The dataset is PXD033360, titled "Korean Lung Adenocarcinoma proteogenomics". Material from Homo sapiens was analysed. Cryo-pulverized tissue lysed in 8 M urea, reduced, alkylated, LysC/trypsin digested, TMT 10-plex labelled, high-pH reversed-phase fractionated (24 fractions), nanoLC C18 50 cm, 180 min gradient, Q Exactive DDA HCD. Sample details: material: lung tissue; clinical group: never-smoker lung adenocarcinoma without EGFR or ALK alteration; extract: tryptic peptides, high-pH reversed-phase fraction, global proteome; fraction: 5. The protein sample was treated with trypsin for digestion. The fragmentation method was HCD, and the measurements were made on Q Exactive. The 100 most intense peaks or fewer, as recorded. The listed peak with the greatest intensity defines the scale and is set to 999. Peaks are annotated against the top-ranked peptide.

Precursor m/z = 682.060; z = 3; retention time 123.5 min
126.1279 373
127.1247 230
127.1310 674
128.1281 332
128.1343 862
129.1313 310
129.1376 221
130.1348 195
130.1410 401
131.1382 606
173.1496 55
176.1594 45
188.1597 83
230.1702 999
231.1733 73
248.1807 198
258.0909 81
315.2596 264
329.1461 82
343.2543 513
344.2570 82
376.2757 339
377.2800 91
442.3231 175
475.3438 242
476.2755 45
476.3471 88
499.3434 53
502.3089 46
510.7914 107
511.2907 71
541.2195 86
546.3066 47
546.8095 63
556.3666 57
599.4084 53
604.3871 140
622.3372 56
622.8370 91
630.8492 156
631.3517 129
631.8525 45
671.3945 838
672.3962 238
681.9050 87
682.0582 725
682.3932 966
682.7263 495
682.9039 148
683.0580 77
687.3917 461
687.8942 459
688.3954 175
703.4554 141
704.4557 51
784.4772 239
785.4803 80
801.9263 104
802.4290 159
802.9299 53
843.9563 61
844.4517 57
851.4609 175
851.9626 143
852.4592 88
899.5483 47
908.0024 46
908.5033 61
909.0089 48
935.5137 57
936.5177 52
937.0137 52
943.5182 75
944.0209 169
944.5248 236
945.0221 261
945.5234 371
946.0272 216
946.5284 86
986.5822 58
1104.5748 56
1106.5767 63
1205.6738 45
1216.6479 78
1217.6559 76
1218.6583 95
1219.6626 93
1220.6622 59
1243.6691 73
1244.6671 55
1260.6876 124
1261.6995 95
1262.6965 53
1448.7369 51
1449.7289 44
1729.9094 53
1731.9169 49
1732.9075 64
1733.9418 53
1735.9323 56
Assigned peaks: 230.1702 is cleaved tag, 682.3932 is precursor+++ M+1, 128.1343 is reporter, 671.3945 is b(5), 682.0582 is precursor+++, 127.1310 is reporter, 131.1382 is reporter, 343.2543 is b(1), 682.7263 is precursor+++ M+2, 687.3917 is y(10)++, 687.8942 is y(10)++ M+1, 130.1410 is reporter, 126.1279 is reporter, 376.2757 is y(1), 128.1281 is reporter, 129.1313 is reporter, 315.2596 is a(1), 475.3438 is y(2), 784.4772 is b(6), 672.3962 is b(5) M+1, 127.1247 is reporter, 129.1376 is reporter, 130.1348 is reporter, 851.4609 is y(14)++, 442.3231 is b(2), 688.3954 is y(10)++ M+2, 802.4290 is y(13)++ M+1, 630.8492 is y(9)++, 851.9626 is y(14)++ M+1, 703.4554 is y(4), 604.3871 is y(3), 631.3517 is y(9)++ M+1, 1260.6876 is y(9), 801.9263 is y(13)++, 1261.6995 is y(9) M+1, 377.2800 is y(1) M+1, 476.3471 is y(2) M+1, 852.4592 is y(14)++ M+2, 344.2570 is b(1) M+1, 329.1461 is internal-VGGD, 258.0909 is internal-PC[Carbamidomethyl], 785.4803 is b(6) M+1, 683.0580 is precursor+++ M+3, 1243.6691 is y(9)-NH3, 231.1733 is cleaved tag M+1, 986.5822 is y(7)-NH3, 556.3666 is b(4), 622.3372 is y(9)-NH3++, 1244.6671 is y(9)-NH3 M+1, 1262.6965 is y(9) M+2, 499.3434 is b(3), 802.9299 is y(13)++ M+2, 704.4557 is y(4) M+1, 899.5483 is y(6)-NH3, 502.3089 is y(7)++, 631.8525 is y(9)++ M+2
Rank 1: [TMT6plex]-LVGGDIPC[Carbamidomethyl]SGRVEVK[TMT6plex], probability 0.99
Elemental formula: C83[13C]8H156N22[15N]2O26S
Calculated monoisotopic mass: 2043.1552 Da
Backbone bonds with an ion: 11 of 14
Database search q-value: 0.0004
From protein: Scavenger receptor cysteine-rich type 1 protein M130 (CD163, Q86VB7)
Position in protein: 480-494
Organism: Homo sapiens
Precursor neutral mass: 2043.158 Da